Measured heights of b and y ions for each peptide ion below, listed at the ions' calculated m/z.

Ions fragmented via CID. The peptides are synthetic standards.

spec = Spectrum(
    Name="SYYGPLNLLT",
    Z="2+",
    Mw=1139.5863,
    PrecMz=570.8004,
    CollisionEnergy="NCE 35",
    peak_list=[(233.150, 41.7, "y2"), (251.103, 33.3, "b2"), (346.234, 16.7, "y3"), (414.166, 41.7, "b3"), (460.277, 33.3, "y4"), (471.187, 50.0, "b4"), (670.413, 16.7, "y6"), (681.324, 41.7, "b6"), (727.435, 33.3, "y7"), (795.367, 66.7, "b7"), (890.498, 33.3, "y8"), (908.451, 58.3, "b8"), (1021.535, 100.0, "b9")]
)

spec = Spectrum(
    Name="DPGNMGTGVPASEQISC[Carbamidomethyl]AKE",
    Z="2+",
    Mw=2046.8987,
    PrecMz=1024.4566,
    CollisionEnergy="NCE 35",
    peak_list=[(384.151, 1.0, "b4"), (507.223, 2.0, "y4"), (515.192, 4.0, "b5"), (572.213, 1.0, "b6"), (594.255, 8.0, "y5"), (673.261, 3.0, "b7"), (707.339, 2.0, "y6"), (730.282, 2.0, "b8"), (829.351, 41.0, "b9"), (835.398, 3.0, "y7"), (889.906, 1.0, "y17++"), (918.417, 2.0, "y18++"), (950.930, 3.0, "b19++"), (964.440, 2.0, "y8"), (966.943, 8.0, "y19++"), (997.441, 4.0, "b11"), (1051.472, 6.0, "y9"), (1084.473, 1.0, "b12"), (1213.515, 2.0, "b13"), (1219.562, 100.0, "y11"), (1318.631, 4.0, "y12"), (1341.574, 2.0, "b14"), (1375.652, 9.0, "y13"), (1454.658, 6.0, "b15"), (1476.700, 3.0, "y14"), (1533.721, 9.0, "y15"), (1541.690, 1.0, "b16"), (1664.762, 3.0, "y16"), (1772.758, 2.0, "b18")]
)

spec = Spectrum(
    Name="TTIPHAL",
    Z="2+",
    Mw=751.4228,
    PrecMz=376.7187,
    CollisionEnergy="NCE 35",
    peak_list=[(132.102, 1.0, "y1"), (203.103, 44.0, "b2"), (275.653, 6.0, "b5++"), (311.171, 4.0, "b6++"), (316.187, 5.0, "b3"), (326.195, 2.0, "y6++"), (340.198, 5.0, "y3"), (437.251, 67.0, "y4"), (550.298, 100.0, "b5"), (621.336, 2.0, "b6"), (651.382, 4.0, "y6")]
)

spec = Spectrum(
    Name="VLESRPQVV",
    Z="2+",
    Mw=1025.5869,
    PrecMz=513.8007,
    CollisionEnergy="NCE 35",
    peak_list=[(213.160, 19.0, "b2"), (217.155, 4.0, "y2"), (342.202, 6.0, "b3"), (343.203, 2.0, "y6++"), (405.727, 8.0, "b7++"), (407.725, 3.0, "y7++"), (429.234, 3.0, "b4"), (442.266, 28.0, "y4"), (455.261, 100.0, "b8++"), (464.267, 11.0, "y8++"), (585.336, 27.0, "b5"), (598.367, 5.0, "y5"), (685.399, 22.0, "y6"), (810.447, 10.0, "b7"), (814.442, 72.0, "y7"), (909.515, 5.0, "b8"), (927.526, 3.0, "y8")]
)

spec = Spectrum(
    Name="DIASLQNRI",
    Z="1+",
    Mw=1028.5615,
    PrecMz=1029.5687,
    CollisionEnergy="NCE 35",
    peak_list=[(530.305, 1.0, "y4"), (643.389, 2.0, "y5"), (730.421, 2.0, "y6"), (801.458, 17.0, "y7"), (898.474, 12.0, "b8"), (914.542, 100.0, "y8")]
)

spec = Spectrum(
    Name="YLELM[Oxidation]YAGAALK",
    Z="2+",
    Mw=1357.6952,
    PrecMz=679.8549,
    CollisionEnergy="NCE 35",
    peak_list=[(260.197, 6.0, "y2"), (277.155, 29.0, "b2"), (331.234, 12.0, "y3"), (402.271, 9.0, "y4"), (406.197, 22.0, "b3"), (420.718, 1.0, "y8++"), (459.293, 37.0, "y5"), (477.260, 3.0, "y9++"), (519.281, 17.0, "b4"), (530.330, 26.0, "y6"), (541.781, 17.0, "y10++"), (598.323, 14.0, "y11++"), (666.317, 21.0, "b5"), (693.393, 45.0, "y7"), (829.380, 10.0, "b6"), (840.428, 63.0, "y8"), (900.417, 20.0, "b7"), (953.512, 63.0, "y9"), (957.439, 5.0, "b8"), (1028.476, 12.0, "b9"), (1082.555, 100.0, "y10"), (1099.513, 16.0, "b10"), (1195.639, 2.0, "y11"), (1212.597, 19.0, "b11")]
)